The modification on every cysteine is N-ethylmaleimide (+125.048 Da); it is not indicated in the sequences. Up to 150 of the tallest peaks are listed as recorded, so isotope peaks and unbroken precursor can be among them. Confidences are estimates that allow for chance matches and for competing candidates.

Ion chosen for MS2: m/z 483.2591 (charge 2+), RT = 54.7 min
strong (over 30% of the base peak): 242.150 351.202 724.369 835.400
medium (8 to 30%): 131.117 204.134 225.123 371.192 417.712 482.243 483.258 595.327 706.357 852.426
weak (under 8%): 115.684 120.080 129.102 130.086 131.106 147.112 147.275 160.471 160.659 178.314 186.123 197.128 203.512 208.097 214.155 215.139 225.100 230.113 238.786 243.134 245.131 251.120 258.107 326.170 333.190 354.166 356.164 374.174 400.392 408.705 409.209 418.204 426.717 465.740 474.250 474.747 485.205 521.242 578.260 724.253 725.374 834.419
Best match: LQELMFGK
Estimated probability: 99%
Elemental formula: C44H72N10O12S
Calculated mass: 964.5052 Da
Precursor error: -1.6 ppm
Bonds covered: 6 of 7
Precursor neutral mass: 964.504 Da
Fragment annotation:
147.112,y1
204.134,y2
351.202,y3
595.327,y5
724.369,y6
852.426,y7
426.717,y7^2+
242.150,b2
371.192,b3
129.102,y1-H2O
130.086,y1-NH3
186.123,y2-H2O
333.190,y3-H2O
706.357,y6-H2O
834.419,y7-H2O
835.400,y7-NH3
417.712,y7-H2O^2+
418.204,y7-NH3^2+
225.123,b2-NH3
354.166,b3-NH3
214.155,a2
474.250,parent-H2O^2+
474.747,parent-NH3^2+
483.258,parent^2+
215.139,internal EL-CO
230.113,internal QE-CO
243.134,internal EL
245.131,internal LM
258.107,internal QE
356.164,internal ELM-H2O
374.174,internal ELM
521.242,internal ELMF
120.080,imm F
725.374,y6 iso1

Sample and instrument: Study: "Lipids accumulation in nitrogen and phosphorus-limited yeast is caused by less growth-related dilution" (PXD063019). The study covers Yarrowia lipolytica and Rhodotorula toruloides. Sample details: strain: IFO0880; material: cells; method: label-free data-dependent acquisition, Orbitrap Fusion Lumos. Protease for the digest: trypsin. Ions fragmented via HCD.